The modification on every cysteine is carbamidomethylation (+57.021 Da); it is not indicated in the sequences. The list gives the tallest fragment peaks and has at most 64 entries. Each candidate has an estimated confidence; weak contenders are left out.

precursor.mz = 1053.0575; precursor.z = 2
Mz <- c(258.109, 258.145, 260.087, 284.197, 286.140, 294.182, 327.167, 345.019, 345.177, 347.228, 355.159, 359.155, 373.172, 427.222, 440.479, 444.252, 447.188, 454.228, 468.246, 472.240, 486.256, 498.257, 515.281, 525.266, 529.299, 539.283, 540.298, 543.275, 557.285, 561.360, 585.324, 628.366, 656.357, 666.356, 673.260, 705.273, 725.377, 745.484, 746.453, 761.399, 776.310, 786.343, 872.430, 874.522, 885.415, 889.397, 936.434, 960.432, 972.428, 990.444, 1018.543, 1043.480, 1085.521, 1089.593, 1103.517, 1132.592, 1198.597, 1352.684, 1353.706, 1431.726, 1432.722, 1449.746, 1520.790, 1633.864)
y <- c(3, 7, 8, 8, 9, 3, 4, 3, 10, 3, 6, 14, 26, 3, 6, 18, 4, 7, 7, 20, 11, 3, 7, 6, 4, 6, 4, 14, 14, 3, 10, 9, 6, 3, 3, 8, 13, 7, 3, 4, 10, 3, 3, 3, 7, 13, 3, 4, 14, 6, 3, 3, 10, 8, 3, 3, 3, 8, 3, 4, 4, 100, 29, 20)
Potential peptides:
1. VSDGIIAPGYEEEALTILSK: confident
Mods: none; Formula: C94H153N21O33; Monoisotopic mass: 2104.0940 Da; Mass error: +3.1 ppm; Matched intensity: 56%; Bonds covered: 9 of 19; Protein: Bifunctional purine biosynthesis protein ATIC (ATIC, P31939); Species: Homo sapiens; Measured neutral mass: 2104.100 Da
Annotated peaks: 347.228 (y3), 561.360 (y5), 745.484 (y7), 874.522 (y8), 1352.684 (y12), 1449.746 (y13), 725.377 (y13++), 1520.790 (y14), 1633.864 (y15), 359.155 (b4), 472.240 (b5), 585.324 (b6), 656.357 (b7), 1431.726 (y13-H2O), 1432.722 (y13-NH3), 454.228 (b5-H2O), 628.366 (a7), 260.087 (internal-SDG), 284.197 (internal-GII), 286.140 (internal-DGI), 373.172 (internal-SDGI), 447.188 (internal-PGYE), 705.273 (internal-PGYEEE)

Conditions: The sample derives from Homo sapiens. Sample conditions: run type: fraction series; strain: Hep3B; material: cells; health: hepatocellular carcinoma; method: Q Exactive, data-dependent LC-MS/MS; fraction: fraction 5. Fragmentation: HCD.